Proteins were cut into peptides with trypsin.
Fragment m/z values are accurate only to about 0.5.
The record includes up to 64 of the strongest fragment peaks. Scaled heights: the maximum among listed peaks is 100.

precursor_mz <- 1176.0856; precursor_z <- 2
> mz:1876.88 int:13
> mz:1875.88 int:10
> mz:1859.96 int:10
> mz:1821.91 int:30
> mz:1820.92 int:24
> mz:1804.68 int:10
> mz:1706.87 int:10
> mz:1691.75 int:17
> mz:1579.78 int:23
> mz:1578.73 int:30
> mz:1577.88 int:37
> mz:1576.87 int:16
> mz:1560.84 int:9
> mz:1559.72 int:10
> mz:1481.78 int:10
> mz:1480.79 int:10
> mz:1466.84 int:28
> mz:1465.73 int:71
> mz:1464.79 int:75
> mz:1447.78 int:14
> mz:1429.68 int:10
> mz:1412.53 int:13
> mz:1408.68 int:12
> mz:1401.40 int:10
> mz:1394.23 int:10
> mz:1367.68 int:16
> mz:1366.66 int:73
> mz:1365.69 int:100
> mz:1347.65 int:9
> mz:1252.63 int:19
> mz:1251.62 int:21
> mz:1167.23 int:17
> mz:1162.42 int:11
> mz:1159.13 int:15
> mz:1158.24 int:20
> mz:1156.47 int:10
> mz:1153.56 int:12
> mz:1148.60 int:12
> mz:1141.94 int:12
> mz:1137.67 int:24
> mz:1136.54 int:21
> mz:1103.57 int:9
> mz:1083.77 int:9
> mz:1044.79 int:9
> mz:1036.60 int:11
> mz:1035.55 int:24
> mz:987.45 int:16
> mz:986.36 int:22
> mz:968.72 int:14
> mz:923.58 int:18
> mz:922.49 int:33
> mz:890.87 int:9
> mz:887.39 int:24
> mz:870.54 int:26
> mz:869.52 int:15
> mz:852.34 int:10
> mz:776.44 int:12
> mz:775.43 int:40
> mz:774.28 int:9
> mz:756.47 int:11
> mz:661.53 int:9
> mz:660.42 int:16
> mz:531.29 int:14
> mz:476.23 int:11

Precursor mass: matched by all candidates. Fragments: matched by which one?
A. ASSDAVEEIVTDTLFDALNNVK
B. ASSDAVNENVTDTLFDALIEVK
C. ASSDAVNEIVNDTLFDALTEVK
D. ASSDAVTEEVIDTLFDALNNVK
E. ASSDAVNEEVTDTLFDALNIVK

ASSDAVNEIVNDTLFDALTEVK (C).

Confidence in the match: 0.99
Identified fragments: y4 476.23 | y6 660.42 | y7 775.43 | y8 922.49 | y9 1035.55 | y10 1136.54 | y11 1251.62 | y12 1365.69 | y13 1464.79 | y14 1577.88 | y15 1706.87 | y16 1820.92 | b6 531.29 | b8 774.28 | b9 887.39 | b10 986.36 | b14 1429.68 | b15 1576.87 | b16 1691.75 | b18 1875.88 | y12-H2O 1347.65 | b15-NH3 1559.72 | precursor-H2O^2+ 1167.23 | y6 isotope 661.53 | y7 isotope 776.44 | y8 isotope 923.58 | b10 isotope 987.45 | y9 isotope 1036.60 | y11 isotope 1252.63 | y12 isotope 1366.66 | y13 isotope 1465.73 | y14 isotope 1578.73 | y16 isotope 1821.91 | b18 isotope 1876.88